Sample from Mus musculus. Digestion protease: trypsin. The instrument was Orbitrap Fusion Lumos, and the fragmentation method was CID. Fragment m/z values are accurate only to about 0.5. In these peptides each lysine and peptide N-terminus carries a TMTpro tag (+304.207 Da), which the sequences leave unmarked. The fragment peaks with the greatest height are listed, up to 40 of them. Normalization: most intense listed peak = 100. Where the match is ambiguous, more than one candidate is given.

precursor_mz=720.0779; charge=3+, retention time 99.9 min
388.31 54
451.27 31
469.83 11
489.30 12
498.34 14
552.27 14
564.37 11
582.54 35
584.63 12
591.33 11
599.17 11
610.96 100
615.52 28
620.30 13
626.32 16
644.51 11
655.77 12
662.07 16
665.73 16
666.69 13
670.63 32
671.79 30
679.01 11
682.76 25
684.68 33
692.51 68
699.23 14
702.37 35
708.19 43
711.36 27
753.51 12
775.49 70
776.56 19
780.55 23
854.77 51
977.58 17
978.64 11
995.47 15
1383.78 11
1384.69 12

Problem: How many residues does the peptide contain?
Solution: A total of 13 residues.

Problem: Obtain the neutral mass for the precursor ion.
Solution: That works out to 2157.212 Da: (m/z − 1.00728) × 3.

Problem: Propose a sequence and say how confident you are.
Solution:
#1 VEPYIAWGYPNLK (firm)

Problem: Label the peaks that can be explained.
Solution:
610.96 → b8++
775.49 → y4
692.51 → b9++
388.31 → y4++
854.77 → b12++
582.54 → b7++
451.27 → y1
776.56 → y4 iso1
977.58 → b6
995.47 → y6
498.34 → y6++
1384.69 → b9 iso1
489.30 → b6++
1383.78 → b9
469.83 → y5++
978.64 → b6 iso1
591.33 → y7++
564.37 → y2

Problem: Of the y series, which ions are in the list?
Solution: y1, y2, y4, y5, y6 and y7.

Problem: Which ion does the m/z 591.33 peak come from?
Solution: m/z 591.33 is due to y7++, that is, the last 7 residues (WGYPNLK), charge 2+.